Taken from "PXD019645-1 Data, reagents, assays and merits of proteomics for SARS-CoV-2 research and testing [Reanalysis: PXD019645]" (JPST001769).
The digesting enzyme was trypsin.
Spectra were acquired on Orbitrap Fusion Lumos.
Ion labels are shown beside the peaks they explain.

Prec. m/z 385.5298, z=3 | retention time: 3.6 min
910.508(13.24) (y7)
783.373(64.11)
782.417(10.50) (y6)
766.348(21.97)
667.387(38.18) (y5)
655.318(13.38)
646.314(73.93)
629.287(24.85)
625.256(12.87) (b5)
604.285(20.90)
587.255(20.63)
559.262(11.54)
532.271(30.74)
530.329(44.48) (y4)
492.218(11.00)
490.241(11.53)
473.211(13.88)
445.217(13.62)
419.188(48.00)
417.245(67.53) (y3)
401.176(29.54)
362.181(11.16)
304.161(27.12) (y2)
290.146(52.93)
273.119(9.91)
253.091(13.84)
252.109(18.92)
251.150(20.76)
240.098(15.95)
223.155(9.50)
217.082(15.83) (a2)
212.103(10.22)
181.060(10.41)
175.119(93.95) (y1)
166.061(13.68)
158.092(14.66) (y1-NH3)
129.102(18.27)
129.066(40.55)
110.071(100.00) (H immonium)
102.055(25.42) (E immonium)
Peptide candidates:
* DEKDHLIER (prob. 99%)
Elemental formula: C48H79N15O18
Calculated monoisotopic mass: 1153.5728 Da
Precursor mass error: -4.5 ppm
Matched intensity: 41%
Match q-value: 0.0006
Precursor neutral mass: 1153.568 Da
Order taken from the database: D1-E2